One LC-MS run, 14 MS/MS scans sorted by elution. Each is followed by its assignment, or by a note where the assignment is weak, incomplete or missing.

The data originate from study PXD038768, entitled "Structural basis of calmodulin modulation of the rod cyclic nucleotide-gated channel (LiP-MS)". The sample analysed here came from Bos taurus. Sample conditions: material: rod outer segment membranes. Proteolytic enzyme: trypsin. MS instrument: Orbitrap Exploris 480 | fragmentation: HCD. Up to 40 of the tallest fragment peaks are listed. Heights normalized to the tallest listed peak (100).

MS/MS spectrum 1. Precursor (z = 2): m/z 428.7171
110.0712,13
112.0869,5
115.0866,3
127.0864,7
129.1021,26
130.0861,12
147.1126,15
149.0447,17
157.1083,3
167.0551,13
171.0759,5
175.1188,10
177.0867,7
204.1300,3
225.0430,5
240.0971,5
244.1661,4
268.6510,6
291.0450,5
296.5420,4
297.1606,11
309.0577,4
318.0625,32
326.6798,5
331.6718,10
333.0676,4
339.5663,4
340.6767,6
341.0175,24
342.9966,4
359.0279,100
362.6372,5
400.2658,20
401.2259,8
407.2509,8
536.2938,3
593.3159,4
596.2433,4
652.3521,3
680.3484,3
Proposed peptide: RLHEGSSA - fairly high, 90%
Modifications: none; Elemental formula: C34H57N13O13; Source protein: Septin 9 (SEPTIN9, A0A3Q1MB56); Residues: 563-570
Annotation: 110.0712 immonium H; 112.0869 immonium R-17; 177.0867 y2; 268.6510 b4(2+); 297.1606 b5(2+); 331.6718 b6-18(2+); 340.6767 b6(2+); 407.2509 b3; 536.2938 b4; 593.3159 b5; 652.3521 a6; 680.3484 b6

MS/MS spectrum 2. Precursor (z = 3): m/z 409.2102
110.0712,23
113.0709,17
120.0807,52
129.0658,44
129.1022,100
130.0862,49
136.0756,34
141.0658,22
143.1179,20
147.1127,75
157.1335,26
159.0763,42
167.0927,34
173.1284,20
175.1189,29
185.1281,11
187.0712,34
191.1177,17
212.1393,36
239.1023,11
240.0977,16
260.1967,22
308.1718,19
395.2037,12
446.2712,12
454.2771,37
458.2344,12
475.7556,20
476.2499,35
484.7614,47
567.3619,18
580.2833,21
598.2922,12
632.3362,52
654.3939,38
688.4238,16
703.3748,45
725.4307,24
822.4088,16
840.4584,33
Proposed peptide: AGEQDASIH[Carbamidomethyl]LK - fairly high, 90%
Modifications: carbamidomethylation on H9; Elemental formula: C51H84N16O19; Source protein: Neural cell adhesion molecule 1 (NCAM1, P31836); Residues: 292-302
Annotation: 110.0712 immonium H; 129.0658 b2; 129.1022 y1-18; 130.0862 y1-17; 147.1127 y1; 240.0977 b3-18; 260.1967 y2; 395.2037 internal-SIH[Carbamidomethyl]; 454.2771 y3; 475.7556 y8-18(2+); 476.2499 y8-17(2+); 484.7614 y8(2+); 567.3619 y4; 654.3939 y5; 725.4307 y6; 840.4584 y7

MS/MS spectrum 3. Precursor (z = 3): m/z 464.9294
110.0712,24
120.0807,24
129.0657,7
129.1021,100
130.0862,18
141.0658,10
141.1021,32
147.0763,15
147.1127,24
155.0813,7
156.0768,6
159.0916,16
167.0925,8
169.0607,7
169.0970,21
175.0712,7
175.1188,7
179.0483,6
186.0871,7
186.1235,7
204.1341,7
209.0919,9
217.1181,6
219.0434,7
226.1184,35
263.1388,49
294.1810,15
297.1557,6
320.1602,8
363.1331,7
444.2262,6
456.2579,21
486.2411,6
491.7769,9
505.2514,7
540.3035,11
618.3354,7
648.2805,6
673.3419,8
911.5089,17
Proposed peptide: ANKPAPNH[Carbamidomethyl]VIFK - medium, 70%
Annotation: 110.0712 immonium H; 120.0807 immonium F; 129.1021 y1-18; 130.0862 y1-17; 147.1127 y1; 169.0607 b2-17; 186.0871 b2; 204.1341 y3(2+); 294.1810 y2; 297.1557 b3-17; 444.2262 b8(2+); 456.2579 y7(2+); 491.7769 y8(2+); 505.2514 internal-PNH[Carbamidomethyl]V; 540.3035 y9(2+); 618.3354 internal-PNH[Carbamidomethyl]VI; 673.3419 internal-PAPNH[Carbamidomethyl]V; 911.5089 y7

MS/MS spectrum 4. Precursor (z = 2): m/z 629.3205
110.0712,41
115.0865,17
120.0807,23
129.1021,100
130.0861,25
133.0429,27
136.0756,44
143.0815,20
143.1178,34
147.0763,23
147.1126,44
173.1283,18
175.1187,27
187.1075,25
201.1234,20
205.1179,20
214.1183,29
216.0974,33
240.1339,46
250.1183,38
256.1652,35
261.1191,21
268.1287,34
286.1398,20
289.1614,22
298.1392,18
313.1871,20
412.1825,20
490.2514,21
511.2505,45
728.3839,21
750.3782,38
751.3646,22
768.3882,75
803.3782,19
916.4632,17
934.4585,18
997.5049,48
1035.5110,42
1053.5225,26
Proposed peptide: EKPEANVPSTVS - low, 60%
Annotation: 187.1075 y2-18; 205.1179 y2; 240.1339 b2-18; 268.1287 internal-PST-18; 286.1398 internal-PST; 298.1392 internal-PEA; 412.1825 internal-PEAN; 490.2514 y5; 511.2505 internal-PEANV; 750.3782 b7-18; 751.3646 b7-17; 768.3882 b7; 934.4585 b9-18; 1035.5110 b10-18; 1053.5225 b10

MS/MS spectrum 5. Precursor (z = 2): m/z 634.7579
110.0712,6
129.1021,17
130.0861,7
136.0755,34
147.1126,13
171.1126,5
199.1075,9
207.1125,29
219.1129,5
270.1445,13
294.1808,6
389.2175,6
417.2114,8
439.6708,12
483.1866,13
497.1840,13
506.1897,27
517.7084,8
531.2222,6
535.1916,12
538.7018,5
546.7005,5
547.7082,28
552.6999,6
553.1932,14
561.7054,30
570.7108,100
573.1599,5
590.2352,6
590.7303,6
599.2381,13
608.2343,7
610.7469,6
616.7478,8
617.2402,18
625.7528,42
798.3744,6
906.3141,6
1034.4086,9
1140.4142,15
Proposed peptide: AYGENIGYSEK plus a calcium ion in place of two protons (+37.947 Da), site not determined - medium, 75%
Annotation: 129.1021 y1-18; 130.0861 y1-17; 136.0755 immonium Y; 147.1126 y1; 207.1125 a2; 517.7084 y9(2+); 573.1599 b5; 590.2352 y10-18(2+); 590.7303 y10-17(2+); 599.2381 y10(2+); 625.7528 parent-18(2+); 1034.4086 y9

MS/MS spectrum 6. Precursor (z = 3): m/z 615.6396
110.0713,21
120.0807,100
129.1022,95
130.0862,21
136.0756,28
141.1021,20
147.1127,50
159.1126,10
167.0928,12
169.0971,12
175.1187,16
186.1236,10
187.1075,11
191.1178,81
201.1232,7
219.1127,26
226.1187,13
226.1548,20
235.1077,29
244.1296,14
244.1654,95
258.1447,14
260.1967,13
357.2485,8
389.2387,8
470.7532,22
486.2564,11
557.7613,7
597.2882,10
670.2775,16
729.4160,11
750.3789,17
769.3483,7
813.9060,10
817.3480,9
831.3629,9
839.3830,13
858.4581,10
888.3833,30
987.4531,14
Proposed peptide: AFATH[Carbamidomethyl]STDVEEDKIPK - very low, 30%; else AFATHSTD[Carbamidomethyl]VEEDKIPK - very low, 5%
Same sequence; the site is what is uncertain.
Annotation for the leading candidate: 110.0713 immonium H; 120.0807 immonium F; 129.1022 y1-18; 130.0862 y1-17; 147.1127 y1; 191.1178 a2; 219.1127 b2; 226.1548 y2-18; 244.1296 internal-DK; 244.1654 y2; 357.2485 y3; 470.7532 y8-17(2+); 486.2564 internal-EDKI; 729.4160 y6; 813.9060 y14(2+); 858.4581 y7; 888.3833 b8; 987.4531 b9

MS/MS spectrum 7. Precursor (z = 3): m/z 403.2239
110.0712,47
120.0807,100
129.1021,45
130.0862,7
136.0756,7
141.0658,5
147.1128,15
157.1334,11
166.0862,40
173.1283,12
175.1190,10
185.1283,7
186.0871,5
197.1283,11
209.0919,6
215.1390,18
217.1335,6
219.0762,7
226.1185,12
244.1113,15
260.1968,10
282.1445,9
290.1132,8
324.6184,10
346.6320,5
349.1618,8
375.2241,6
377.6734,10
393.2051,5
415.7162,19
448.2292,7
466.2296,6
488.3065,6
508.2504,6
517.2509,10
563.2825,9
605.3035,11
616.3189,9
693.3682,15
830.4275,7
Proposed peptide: ANKPAPNHVIF - low, 50%
Annotation: 110.0712 immonium H; 120.0807 immonium F; 166.0862 y1; 186.0871 b2; 349.1618 internal-PNH; 415.7162 b8(2+); 448.2292 internal-PNHV; 517.2509 internal-PAPNH; 616.3189 internal-PAPNHV; 693.3682 b7; 830.4275 b8

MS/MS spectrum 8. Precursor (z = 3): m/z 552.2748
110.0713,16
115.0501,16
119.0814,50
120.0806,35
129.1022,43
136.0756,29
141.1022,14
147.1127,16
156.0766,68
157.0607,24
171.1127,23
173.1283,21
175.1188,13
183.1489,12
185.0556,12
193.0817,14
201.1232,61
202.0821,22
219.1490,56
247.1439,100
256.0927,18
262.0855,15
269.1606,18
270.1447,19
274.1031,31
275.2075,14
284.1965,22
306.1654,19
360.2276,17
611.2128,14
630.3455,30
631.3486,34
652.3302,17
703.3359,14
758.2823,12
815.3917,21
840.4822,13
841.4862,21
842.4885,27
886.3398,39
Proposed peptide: SNPAQQTLYFDDKK - fairly high, 90%
Modifications: none; Elemental formula: C73H111N19O25; Source protein: Cell adhesion molecule 2 (CADM2, F1MEW6); Residues: 59-72
Annotation: 120.0806 immonium F; 129.1022 y1-18; 136.0756 immonium Y; 147.1127 y1; 185.0556 b2-17; 202.0821 b2; 275.2075 y2; 652.3302 y5; 815.3917 y6

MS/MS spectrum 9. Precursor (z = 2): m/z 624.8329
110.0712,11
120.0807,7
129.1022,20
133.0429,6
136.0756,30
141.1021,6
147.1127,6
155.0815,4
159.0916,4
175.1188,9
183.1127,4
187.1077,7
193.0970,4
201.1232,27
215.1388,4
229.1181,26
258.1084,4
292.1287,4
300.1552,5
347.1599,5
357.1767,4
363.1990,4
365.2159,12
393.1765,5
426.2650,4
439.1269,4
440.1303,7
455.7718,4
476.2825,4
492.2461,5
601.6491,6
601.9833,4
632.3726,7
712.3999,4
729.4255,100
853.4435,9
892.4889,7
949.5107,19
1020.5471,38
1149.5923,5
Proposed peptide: VEAGYPGVLSTR - high, 99%
Modifications: none; Elemental formula: C55H89N15O18; Source protein: Retinaldehyde-binding protein 1 (RLBP1, P10123); Residues: 140-151
Annotation: 136.0756 immonium Y; 155.0815 internal-PG; 175.1188 y1; 201.1232 a2; 229.1181 b2; 258.1084 internal-EAG; 292.1287 internal-AGY; 300.1552 b3; 357.1767 b4; 363.1990 y3; 365.2159 y7(2+); 476.2825 y4; 632.3726 y6; 712.3999 y7-17; 729.4255 y7; 892.4889 y8; 949.5107 y9; 1020.5471 y10; 1149.5923 y11

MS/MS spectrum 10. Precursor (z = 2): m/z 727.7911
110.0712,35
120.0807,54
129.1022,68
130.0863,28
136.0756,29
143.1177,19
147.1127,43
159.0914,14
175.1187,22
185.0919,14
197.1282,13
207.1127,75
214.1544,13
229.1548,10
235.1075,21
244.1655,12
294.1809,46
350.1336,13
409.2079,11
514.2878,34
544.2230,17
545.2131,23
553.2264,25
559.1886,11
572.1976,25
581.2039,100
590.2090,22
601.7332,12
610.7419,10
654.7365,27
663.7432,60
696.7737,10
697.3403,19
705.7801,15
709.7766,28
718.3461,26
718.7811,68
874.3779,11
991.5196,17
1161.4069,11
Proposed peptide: SFDANSDGTLDFK plus a calcium ion in place of two protons (+37.947 Da), site not determined - low, 40%
Annotation: 120.0807 immonium F; 129.1022 y1-18; 130.0863 y1-17; 147.1127 y1; 207.1127 a2; 235.1075 b2; 294.1809 y2; 350.1336 b3; 409.2079 y3; 544.2230 y10-18(2+); 553.2264 y10(2+); 601.7332 y11-18(2+); 610.7419 y11(2+); 718.7811 parent-18(2+); 1161.4069 b11

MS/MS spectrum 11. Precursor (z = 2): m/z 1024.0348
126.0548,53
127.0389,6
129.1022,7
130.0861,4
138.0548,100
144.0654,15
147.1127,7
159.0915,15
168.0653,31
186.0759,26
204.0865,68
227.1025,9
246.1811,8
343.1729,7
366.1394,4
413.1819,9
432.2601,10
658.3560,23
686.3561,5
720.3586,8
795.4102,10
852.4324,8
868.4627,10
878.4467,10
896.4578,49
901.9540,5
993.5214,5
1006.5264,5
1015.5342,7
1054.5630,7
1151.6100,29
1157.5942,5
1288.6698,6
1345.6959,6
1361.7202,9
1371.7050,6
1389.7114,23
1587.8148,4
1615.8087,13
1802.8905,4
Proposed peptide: ARDGPNALTPPPTTPEWVK - high, 99%
Modifications: none; Elemental formula: C92H143N25O28
Annotation: 129.1022 y1-18; 130.0861 y1-17; 147.1127 y1; 159.0915 immonium W; 246.1811 y2; 343.1729 b3; 413.1819 internal-PEW; 432.2601 y3; 658.3560 y5; 686.3561 b14-18(2+); 795.4102 b8; 868.4627 a9; 878.4467 b9-18; 896.4578 b9; 901.9540 y17-17(2+); 1054.5630 y9; 1151.6100 y10; 1288.6698 b13; 1361.7202 a14; 1371.7050 b14-18; 1389.7114 b14; 1587.8148 a16; 1615.8087 b16; 1802.8905 y17-17

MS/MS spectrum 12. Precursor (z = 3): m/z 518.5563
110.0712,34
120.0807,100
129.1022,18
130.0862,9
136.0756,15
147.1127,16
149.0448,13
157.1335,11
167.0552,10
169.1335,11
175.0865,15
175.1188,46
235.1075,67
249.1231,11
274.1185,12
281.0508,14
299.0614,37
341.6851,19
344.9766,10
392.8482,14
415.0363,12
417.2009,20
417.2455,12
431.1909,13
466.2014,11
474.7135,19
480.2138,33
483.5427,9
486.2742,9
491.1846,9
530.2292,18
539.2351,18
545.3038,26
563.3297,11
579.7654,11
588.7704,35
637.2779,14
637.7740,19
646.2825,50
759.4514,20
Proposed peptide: DFDVEDLHQLER + a calcium ion in place of two protons (+37.947 Da) (site open) - fairly high, 90%
Source protein: Regulator of G-protein signaling 9-binding protein (RGS9BP, Q8MJG0); Residues: 141-152
Annotation: 110.0712 immonium H; 120.0807 immonium F; 175.1188 y1; 235.1075 a2; 341.6851 y5(2+); 392.8482 y9(3+); 417.2455 y3; 431.1909 y10(3+); 466.2014 y7-17(2+); 474.7135 y7(2+); 480.2138 y11(3+); 530.2292 y8-18(2+); 539.2351 y8(2+); 545.3038 y4; 579.7654 y9-18(2+); 588.7704 y9(2+); 637.2779 y10-18(2+); 637.7740 y10-17(2+); 646.2825 y10(2+)

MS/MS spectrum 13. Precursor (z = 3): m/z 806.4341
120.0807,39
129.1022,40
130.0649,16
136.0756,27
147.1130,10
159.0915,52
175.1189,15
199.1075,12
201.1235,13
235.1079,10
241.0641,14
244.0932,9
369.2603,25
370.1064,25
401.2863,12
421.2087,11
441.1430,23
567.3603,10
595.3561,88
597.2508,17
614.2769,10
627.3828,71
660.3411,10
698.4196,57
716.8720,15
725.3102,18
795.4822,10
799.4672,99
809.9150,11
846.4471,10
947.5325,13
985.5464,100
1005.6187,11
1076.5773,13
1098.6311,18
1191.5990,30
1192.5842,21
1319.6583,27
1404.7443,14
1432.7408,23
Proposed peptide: RVLPEPPSAEDQLWTAPELLR - high, 99%
Modifications: none; Elemental formula: C109H173N29O33; Source protein: Retinal guanylyl cyclase 1 (GUCY2D, P55203); Residues: 700-720
Annotation: 120.0807 b2-17(2+); 159.0915 immonium W; 175.1189 y1; 244.0932 internal-DQ; 369.2603 b3; 401.2863 y3; 421.2087 internal-PEPP; 567.3603 a5; 595.3561 b5; 597.2508 internal-PPSAED; 627.3828 y5; 698.4196 y6; 716.8720 b13(2+); 799.4672 y7; 809.9150 b14(2+); 947.5325 b9; 985.5464 y8; 1076.5773 b10; 1098.6311 y9; 1191.5990 b11; 1319.6583 b12; 1404.7443 a13; 1432.7408 b13

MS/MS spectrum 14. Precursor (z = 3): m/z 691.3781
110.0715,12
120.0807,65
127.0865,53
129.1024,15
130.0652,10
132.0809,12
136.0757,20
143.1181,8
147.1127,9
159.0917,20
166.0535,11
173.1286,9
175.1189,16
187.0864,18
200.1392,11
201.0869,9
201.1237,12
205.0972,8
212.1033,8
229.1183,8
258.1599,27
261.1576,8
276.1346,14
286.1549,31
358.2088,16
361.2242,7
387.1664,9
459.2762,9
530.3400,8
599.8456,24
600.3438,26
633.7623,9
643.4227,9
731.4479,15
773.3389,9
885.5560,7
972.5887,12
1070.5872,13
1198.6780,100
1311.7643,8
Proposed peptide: VWAEAGFLPESELLNLRK - fairly high, 90%
Modifications: none; Elemental formula: C96H150N24O27; Source protein: Transketolase (TKT, Q6B855); Residues: 85-102
Annotation: 120.0807 immonium F; 129.1024 y1-18; 147.1127 y1; 159.0917 immonium W; 200.1392 y3-17(2+); 201.0869 internal-AE; 205.0972 internal-GF; 258.1599 a2; 261.1576 internal-FL; 276.1346 internal-AGF; 286.1549 b2; 387.1664 internal-WAE; 530.3400 y4; 599.8456 y10(2+); 600.3438 y10(2+) iso1; 643.4227 y5; 885.5560 y7; 972.5887 y8; 1198.6780 y10; 1311.7643 y11